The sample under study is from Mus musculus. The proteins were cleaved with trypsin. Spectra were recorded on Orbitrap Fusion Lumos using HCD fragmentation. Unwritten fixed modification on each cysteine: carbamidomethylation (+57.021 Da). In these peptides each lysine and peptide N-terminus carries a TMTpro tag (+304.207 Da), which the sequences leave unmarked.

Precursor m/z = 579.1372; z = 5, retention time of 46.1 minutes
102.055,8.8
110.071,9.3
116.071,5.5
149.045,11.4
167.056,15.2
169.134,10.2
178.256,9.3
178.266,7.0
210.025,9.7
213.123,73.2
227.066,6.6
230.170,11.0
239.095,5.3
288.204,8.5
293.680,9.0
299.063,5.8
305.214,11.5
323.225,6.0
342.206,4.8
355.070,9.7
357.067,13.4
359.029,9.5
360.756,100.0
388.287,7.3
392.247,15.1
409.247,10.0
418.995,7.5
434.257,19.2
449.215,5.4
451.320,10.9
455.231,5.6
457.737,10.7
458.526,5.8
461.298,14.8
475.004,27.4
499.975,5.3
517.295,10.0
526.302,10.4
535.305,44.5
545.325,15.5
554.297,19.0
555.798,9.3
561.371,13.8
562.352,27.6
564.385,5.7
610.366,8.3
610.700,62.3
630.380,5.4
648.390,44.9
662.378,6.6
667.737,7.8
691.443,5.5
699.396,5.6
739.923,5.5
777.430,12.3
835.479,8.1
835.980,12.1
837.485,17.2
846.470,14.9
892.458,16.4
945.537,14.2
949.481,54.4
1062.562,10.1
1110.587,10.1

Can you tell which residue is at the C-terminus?
Lysine, symbol K.

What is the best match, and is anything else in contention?
ETLEDGLPVHDGKGDIRK [99%]

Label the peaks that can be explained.
immonium E (102.055), immonium H (110.071), whole tag (305.214), y3(2+) (360.756), b1 (434.257), int(PVHD) (449.215), y1 (451.320), y7(3+) (461.298), b2-18 (517.295), b2 (535.305), y9(3+) (545.325), y11(3+) (610.700), b3-18 (630.380), b3 (648.390), int(DGKG) (662.378), y7(2+) (691.443), b4 (777.430), b5 (892.458), b6 (949.481), b7 (1062.562)

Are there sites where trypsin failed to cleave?
The number of missed sites is 2: after K13 and R17.

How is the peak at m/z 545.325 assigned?
Peak m/z 545.325 -> y9(3+): the last 9 residues (HDGKGDIRK), charge 3+.

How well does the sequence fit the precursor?
The m/z should be 579.1340 in theory, so the error is +5.6 ppm.